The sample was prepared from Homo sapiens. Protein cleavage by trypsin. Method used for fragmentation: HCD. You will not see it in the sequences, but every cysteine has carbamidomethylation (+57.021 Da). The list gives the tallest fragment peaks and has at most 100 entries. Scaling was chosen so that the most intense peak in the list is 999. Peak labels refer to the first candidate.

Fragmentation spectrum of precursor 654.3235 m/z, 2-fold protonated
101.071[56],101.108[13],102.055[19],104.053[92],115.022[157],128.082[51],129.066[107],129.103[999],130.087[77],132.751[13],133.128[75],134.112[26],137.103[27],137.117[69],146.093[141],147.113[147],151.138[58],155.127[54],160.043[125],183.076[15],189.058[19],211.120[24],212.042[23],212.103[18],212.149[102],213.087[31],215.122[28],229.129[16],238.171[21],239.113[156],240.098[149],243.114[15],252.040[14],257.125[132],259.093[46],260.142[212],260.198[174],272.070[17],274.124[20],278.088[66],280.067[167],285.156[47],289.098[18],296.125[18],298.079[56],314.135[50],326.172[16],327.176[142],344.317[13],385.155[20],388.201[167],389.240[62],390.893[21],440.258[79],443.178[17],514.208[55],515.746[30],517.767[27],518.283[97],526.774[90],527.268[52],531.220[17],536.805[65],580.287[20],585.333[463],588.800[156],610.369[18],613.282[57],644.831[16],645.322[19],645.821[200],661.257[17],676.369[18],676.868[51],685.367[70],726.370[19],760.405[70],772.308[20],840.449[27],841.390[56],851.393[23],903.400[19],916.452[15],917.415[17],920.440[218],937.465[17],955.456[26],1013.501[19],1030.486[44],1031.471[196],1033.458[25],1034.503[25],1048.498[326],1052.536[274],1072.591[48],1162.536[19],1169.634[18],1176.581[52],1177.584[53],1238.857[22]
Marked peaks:
  147.113 y1
  260.198 y2
  389.240 y3
  518.283 y4
  760.405 y6
  920.440 y7
  1048.498 y8
  588.800 y9²⁺
  260.142 b2
  388.201 b3
  129.103 y1-H2O
  130.087 y1-NH3
  1030.486 y8-H2O
  1031.471 y8-NH3
  515.746 y8-H2O²⁺
  580.287 y9-NH3²⁺
  243.114 b2-NH3
  531.220 int QCLE
  101.071 Q immonium
  101.108 K immonium
  102.055 E immonium
  104.053 M immonium
Best candidate: MKQCLEEELK (confidence 99%)
Modified residues: only the fixed ones
Theoretical neutral mass: 1306.6261 Da
Explained intensity: 42%
Backbone bonds with an ion: 8 of 9
From protein: Rho guanine nucleotide exchange factor 6 (ARHGEF6, Q15052)
Taxon: Homo sapiens